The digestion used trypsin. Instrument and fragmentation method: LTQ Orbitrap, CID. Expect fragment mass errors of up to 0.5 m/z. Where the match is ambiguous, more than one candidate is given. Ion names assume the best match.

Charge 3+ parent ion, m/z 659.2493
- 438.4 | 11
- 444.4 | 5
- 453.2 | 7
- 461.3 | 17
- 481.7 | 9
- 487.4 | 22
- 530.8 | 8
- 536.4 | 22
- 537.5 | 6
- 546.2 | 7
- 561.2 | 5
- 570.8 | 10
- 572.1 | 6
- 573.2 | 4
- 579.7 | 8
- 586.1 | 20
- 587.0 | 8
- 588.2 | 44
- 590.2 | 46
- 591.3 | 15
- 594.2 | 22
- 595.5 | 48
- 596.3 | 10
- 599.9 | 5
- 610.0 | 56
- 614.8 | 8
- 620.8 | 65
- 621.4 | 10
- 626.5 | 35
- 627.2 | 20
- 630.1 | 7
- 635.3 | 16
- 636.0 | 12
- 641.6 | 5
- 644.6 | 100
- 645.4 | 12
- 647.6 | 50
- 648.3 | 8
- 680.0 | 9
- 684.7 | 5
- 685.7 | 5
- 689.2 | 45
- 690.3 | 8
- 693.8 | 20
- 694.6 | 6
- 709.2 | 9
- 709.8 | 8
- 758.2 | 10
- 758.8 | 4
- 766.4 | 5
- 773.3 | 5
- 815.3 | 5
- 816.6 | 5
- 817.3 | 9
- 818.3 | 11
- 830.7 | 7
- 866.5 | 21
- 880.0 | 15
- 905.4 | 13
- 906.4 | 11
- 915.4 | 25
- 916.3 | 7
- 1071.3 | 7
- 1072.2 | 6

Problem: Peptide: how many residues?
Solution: It has 17 residues.

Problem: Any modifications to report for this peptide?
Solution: Yes, as follows: phosphorylation on S6 and phosphorylation on S7.

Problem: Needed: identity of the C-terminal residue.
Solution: Lysine, symbol K.

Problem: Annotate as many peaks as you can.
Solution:
ion	m/z
y8++	453.2
y4	461.3
b9-H3PO4++	487.4
b10-H3PO4++	530.8
b9++	536.4
b10-H2O++	570.8
b10++	579.7
y5	590.2
y5 isotope	591.3
b11-H3PO4++	595.5
y11-H3PO4++	610.0
precursor-H3PO4+++	626.5
b11-H2O++	635.3
b11++ or b12-H3PO4++	644.6
y6	689.2
y6 isotope	690.3
b12++	693.8
b13-H3PO4++	709.2
b13++	758.2
b14-H3PO4++	766.4
b14++	815.3
y7	818.3
b16-H3PO4++	866.5
b15++	880.0
y8	905.4
b16++	915.4
b9	1071.3

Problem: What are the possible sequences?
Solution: GQLHGS[Phospho]S[Phospho]DESEVENEAK (99%)

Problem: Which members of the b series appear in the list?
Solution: b9, b10, b12, b13, b14, b15 and b16.

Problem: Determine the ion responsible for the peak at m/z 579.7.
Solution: The peak at m/z 579.7 is b10++: the first 10 residues (GQLHGSSDES), charge 2+.

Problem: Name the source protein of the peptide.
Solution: U3 small nucleolar RNA-associated protein 18 homolog (Utp18, Q5SSI6), residues 109 to 125.

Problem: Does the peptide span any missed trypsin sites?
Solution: None were missed.